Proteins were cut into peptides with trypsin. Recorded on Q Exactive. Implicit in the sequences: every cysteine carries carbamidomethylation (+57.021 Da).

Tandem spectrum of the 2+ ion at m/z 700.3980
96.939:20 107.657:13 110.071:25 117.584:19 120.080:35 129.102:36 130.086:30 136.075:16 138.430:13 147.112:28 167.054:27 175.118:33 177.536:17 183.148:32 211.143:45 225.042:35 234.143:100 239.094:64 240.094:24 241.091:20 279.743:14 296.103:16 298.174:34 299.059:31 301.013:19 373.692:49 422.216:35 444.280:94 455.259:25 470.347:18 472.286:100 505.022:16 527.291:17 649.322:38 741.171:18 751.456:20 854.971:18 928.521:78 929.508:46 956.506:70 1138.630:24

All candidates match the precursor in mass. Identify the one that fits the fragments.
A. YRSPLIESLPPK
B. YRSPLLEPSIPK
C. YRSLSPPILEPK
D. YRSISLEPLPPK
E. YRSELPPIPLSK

Answer E: YRSELPPIPLSK.

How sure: 99%
Fragment ions:
129.102 → y1-H2O
130.086 → y1-NH3
136.075 → immonium Y
147.112 → y1
234.143 → y2
298.174 → PLS internal
373.692 → b6^2
422.216 → b7^2
444.280 → y4
527.291 → b9^2
649.322 → b5
751.456 → y7
928.521 → a8
956.506 → b8